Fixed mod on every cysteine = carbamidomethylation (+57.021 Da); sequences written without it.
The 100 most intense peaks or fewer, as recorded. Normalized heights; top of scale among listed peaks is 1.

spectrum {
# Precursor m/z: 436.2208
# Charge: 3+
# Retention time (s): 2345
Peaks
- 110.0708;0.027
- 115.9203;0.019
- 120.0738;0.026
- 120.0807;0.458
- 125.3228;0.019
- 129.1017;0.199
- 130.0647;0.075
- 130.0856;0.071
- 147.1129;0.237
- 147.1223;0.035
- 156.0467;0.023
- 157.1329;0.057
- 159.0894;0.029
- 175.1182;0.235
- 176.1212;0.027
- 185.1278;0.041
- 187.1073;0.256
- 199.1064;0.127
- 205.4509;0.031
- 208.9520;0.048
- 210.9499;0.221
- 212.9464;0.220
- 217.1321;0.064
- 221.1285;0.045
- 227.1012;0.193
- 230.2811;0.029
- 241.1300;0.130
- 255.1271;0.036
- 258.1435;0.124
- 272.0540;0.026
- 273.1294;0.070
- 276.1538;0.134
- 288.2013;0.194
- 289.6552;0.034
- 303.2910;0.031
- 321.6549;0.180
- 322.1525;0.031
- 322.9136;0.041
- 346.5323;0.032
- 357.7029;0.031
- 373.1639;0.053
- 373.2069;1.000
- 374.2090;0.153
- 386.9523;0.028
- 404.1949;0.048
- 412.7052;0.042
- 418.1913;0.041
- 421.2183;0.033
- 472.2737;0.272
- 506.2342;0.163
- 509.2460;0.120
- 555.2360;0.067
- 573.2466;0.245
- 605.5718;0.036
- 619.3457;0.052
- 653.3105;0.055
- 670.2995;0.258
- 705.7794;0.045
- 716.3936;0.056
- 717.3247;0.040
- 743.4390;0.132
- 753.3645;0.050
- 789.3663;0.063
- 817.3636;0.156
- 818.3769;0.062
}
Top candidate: EM[+15.9949]KWPFVPEK
P(correct): 99%
Modified residues: oxidation on M2; Precursor neutral mass: 1305.641 Da
Peak annotations:
ion	m/z
y1	147.1129
y2	276.1538
y3	373.2069
y3(2+)	187.1073
y4	472.2737
y5	619.3457
y6	716.3936
b6(2+)	418.1913
y1-18	129.1017
y1-17	130.0856
y2-18	258.1435
b4-18	573.2466
b5-18	670.2995
b6-18	817.3636
internal PE-28	199.1064
internal PE	227.1012
immonium F	120.0807
immonium W	159.0894
y3+i	374.2090

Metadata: The sample was prepared from Homo sapiens. The digestion used trypsin. Fragmentation technique: HCD.